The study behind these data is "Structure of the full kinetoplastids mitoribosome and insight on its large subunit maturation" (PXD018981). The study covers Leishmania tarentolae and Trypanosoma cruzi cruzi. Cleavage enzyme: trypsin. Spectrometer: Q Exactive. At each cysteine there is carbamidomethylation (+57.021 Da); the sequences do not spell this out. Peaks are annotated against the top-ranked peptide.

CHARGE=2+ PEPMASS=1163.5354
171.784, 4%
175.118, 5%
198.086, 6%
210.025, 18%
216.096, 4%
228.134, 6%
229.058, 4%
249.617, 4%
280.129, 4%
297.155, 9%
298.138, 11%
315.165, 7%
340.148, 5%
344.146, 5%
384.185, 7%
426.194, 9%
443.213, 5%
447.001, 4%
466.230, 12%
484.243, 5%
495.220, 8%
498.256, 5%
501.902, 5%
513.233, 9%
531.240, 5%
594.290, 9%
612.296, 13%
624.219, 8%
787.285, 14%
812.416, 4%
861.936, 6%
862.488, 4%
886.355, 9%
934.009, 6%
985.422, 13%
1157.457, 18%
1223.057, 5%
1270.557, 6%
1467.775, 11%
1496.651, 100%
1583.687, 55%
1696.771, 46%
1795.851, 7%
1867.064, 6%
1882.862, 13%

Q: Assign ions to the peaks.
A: {"175.118": "y1", "624.219": "y4", "787.285": "y5", "886.355": "y6", "985.422": "y7", "1157.457": "y9", "1270.557": "y10", "1496.651": "y12", "1583.687": "y13", "1696.771": "y14", "1795.851": "y15", "1882.862": "y16", "531.240": "b5", "298.138": "b3-H2O", "426.194": "b4-H2O", "513.233": "b5-H2O", "612.296": "b6-H2O", "812.416": "b8-H2O", "198.086": "int QS-H2O", "216.096": "int QS", "228.134": "int VQ", "297.155": "int SVQ-H2O", "315.165": "int SVQ"}

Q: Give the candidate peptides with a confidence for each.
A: ESVQSVLSPELGDVVYCCER, 99%

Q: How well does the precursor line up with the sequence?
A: Against the calculated m/z of 1163.5381, the error is -2.3 ppm.